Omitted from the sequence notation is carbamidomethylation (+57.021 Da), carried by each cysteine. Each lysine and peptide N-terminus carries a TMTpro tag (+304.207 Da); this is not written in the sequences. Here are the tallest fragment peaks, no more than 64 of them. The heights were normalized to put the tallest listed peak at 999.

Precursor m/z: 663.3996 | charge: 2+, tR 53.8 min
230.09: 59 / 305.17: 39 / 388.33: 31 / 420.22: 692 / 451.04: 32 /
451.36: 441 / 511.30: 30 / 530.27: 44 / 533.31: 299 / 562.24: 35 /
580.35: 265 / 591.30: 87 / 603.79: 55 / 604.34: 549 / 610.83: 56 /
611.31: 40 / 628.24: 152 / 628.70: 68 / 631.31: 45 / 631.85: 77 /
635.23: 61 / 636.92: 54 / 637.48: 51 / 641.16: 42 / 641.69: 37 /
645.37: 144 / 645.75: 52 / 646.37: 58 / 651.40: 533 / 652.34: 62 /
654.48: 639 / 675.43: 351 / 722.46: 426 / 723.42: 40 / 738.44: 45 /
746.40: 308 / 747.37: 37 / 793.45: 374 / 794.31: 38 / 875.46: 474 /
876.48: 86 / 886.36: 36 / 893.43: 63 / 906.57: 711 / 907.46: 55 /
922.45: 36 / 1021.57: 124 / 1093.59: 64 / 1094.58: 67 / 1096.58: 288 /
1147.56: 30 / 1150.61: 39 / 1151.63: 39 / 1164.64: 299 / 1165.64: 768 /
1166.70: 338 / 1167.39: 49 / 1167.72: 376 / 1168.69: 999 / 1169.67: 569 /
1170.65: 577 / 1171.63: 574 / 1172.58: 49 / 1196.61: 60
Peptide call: DLAAAEK
Confidence: almost certain
Modifications: only the fixed ones
Calculated monoisotopic mass: 1324.7848 Da
Matched intensity: 49%
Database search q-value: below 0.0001
Protein match: Valine--tRNA ligase (valS, A0ABY3WR93)
Protein's organism: Streptomyces formicae
Stretches of unproven order: none
Peak annotations: 420.22 is b1; 451.36 is y1; 533.31 is b2; 562.24 is y2-H2O; 580.35 is y2; 604.34 is b3; 651.40 is y3; 652.34 is y3 iso1; 654.48 is prec-H2O++; 675.43 is b4; 722.46 is y4; 723.42 is y4 iso1; 746.40 is b5; 747.37 is b5 iso1; 793.45 is y5; 794.31 is y5 iso1; 875.46 is b6; 876.48 is b6 iso1; 906.57 is y6; 907.46 is y6 iso1

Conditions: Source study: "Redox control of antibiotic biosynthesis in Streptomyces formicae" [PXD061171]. Organism of origin: Streptomyces formicae. Experimental condition: material: whole-cell biomass; medium: SFM agar; time: 5 days growth. Protease used: trypsin. Fragmentation was carried out by CID, with Orbitrap Eclipse as the instrument. MS2 resolution: low (0.5 m/z tolerance).